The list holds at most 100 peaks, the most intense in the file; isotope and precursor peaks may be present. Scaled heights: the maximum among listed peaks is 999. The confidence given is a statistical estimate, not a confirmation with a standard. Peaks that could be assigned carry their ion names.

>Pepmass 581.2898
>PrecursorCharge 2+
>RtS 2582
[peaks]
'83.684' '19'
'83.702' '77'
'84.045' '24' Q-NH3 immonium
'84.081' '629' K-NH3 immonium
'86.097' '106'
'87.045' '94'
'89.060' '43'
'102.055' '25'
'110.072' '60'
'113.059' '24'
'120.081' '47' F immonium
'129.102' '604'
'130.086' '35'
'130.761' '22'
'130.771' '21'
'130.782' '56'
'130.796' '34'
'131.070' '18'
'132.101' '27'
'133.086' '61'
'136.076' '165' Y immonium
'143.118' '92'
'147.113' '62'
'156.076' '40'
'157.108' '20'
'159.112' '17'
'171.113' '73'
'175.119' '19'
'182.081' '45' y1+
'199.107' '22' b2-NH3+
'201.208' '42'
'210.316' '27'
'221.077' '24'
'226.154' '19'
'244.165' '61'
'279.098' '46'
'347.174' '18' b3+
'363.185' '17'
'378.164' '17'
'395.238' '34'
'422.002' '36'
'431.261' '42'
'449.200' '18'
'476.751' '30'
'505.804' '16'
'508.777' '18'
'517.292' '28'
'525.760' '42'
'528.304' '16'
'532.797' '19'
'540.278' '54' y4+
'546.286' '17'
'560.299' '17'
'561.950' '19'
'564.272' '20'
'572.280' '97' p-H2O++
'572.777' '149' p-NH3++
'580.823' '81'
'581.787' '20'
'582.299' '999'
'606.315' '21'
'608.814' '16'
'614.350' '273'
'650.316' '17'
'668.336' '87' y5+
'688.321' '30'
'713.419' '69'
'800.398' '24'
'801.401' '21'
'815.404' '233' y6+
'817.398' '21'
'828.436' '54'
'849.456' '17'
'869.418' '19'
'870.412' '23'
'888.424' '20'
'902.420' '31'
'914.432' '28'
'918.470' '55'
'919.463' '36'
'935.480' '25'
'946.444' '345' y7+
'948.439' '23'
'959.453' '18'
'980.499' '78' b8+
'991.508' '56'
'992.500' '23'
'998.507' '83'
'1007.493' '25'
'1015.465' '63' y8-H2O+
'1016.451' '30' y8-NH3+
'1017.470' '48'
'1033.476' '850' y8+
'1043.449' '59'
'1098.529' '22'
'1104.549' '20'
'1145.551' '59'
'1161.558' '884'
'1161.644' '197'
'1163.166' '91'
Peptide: KSMFQRTTY - 99%
Modifications: none; Molecular formula: C51H80N14O15S; Theoretical neutral mass: 1160.5648 Da; Precursor mass error: +0.2 ppm; Matched intensity: 34%; Bond coverage: 6 of 8; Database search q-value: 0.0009; Protein: Eukaryotic translation initiation factor 3 subunit L (EIF3L, Q9Y262); Position in protein: 347-355; Neutral mass: 1160.565 Da; Stretches of unproven order: R6-T8

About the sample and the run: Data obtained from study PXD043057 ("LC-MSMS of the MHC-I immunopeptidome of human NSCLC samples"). Organism(s): Homo sapiens. Sample conditions: material: lung tumor tissue; clinical group: non-small cell lung carcinoma; extract: MHC class I immunoprecipitation (W6/32), eluted peptides. A protease was not used on the sample before the peptides were measured. Run on orbitrap.